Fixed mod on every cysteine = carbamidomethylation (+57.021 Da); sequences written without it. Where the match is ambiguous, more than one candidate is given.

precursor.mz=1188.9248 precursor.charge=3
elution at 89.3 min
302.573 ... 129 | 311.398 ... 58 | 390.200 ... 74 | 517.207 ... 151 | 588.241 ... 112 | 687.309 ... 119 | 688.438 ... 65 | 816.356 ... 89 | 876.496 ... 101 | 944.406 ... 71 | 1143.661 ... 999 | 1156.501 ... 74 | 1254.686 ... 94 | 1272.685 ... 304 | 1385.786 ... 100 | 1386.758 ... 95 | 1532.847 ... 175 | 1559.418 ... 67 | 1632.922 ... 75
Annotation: y8 (876.496), y11 +PGL (1143.661), y12 +E (1272.685), y13 +L (1385.786), y14 +F (1532.847), b5 (517.207), b6 +A (588.241), b7 +V (687.309), b8 +E (816.356), b10 +GA (944.406), y12-H2O (1254.686), b12-H2O (1156.501), internal FLE (390.200)
ID: ADCGIAVEGATEAAQSSSDIVFLEPGLSTIIDSIK (0.90)
Modified residues: only the fixed ones
Monoisotopic mass: 3563.7553 Da
Intensity explained: 83%
Source protein: Plasma membrane ATPase (ASPBRDRAFT_131155, A0A1L9UCL1)
Position in protein: 716-750
Precursor neutral mass: 3563.753 Da
Order not fixed by the main ion series: A1-I5, G9-A10, T11-V21, P25-L27, S28-K35

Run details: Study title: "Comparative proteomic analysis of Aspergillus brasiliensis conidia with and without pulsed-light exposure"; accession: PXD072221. Organism(s): Aspergillus brasiliensis CBS 101740. The sample: strain: CBS 101740; material: conidia; treatment: untreated control; dose: 0 J/cm2. Digestion protease: trypsin. The mass spectrometer used for acquisition was Q Exactive HF.